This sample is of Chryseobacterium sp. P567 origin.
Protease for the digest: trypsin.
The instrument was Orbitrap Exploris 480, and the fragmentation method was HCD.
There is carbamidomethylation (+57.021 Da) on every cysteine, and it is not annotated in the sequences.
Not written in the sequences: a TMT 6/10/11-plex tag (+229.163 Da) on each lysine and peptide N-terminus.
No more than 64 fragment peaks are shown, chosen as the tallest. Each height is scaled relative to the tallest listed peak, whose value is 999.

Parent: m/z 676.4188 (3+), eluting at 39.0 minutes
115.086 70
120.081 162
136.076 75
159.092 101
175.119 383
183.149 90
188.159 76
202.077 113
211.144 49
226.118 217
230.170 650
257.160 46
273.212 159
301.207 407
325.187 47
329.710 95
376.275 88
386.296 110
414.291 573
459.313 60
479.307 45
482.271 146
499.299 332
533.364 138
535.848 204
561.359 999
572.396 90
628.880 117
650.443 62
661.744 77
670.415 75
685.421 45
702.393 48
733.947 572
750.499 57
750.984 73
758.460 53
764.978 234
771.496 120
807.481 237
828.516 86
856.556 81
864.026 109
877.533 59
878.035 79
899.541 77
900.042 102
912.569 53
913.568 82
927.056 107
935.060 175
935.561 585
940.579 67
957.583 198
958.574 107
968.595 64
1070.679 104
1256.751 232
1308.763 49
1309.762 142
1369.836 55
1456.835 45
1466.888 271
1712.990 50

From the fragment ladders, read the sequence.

The precursor's neutral mass is 2026.235 Da, given m/z 676.4188 and charge 3+.

y ions read from the C-terminal end; the starting point is water plus a proton (19.018):
y1 175.119: +156.101 = R
y ion 499.299: +324.180 = unidentified residues
y ion 856.556: +357.257 = K(+229.16)
y ion 1070.679: +214.123 = a gap that could be L/I + T
y ion 1256.751: +186.072 = a gap that could be W, or A + D, or E + G
y ion 1369.836: +113.085 = L/I
y ion 1466.888: +97.052 = P
From: last y ion; to: whole peptide (MH+); difference: 560.35 = unidentified residues

The b ladder begins at 1.007 (a proton) and is read from the N-terminus:
b1 301.207: +300.200 = A with the terminal +229.16
b2 414.291: +113.084 = L/I
b3 561.359: +147.068 = F
b5 771.496: +210.137 = a gap that could be L/I + P
b6 828.516: +57.020 = G

Between the cleavages of b 828.516 and y 1070.679, by the precursor mass: 129.05 = E

The steps fix ALFPLGE<214.123>K<324.180>R, where a mass stands for residues that they leave open. Mass does not tell L from I, so L stands for either.

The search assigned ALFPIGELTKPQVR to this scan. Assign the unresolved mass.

214.123 Da is LT, whose residues add up to 214.132.
324.180 Da is PQV, whose residues add up to 324.180.
Total: 2026.234 Da calculated, 2026.235 Da from the precursor.

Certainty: confident
Peak labels:
120.081,F immonium
175.119,y1+
183.149,int PI-CO
211.144,int PI
226.118,int PQ
230.170,tag ion
257.160,y2-NH3+
273.212,a1+
301.207,b1+
325.187,int PQV
386.296,a2+
414.291,b2+
459.313,int TK
479.307,y6++
482.271,y4-NH3+
499.299,y4+
533.364,a3+
535.848,y7++
561.359,b3+
572.396,int LTK
628.880,y9++
670.415,prec-H2O+++
685.421,y10++
733.947,y11++
764.978,b10++
771.496,b5+
807.481,y12++
828.516,b6+
856.556,y5+
864.026,y13++
877.533,b12++
878.035,b12++ 13C
940.579,y6-NH3+
1070.679,y7+
1256.751,y9+
1369.836,y10+
1466.888,y11+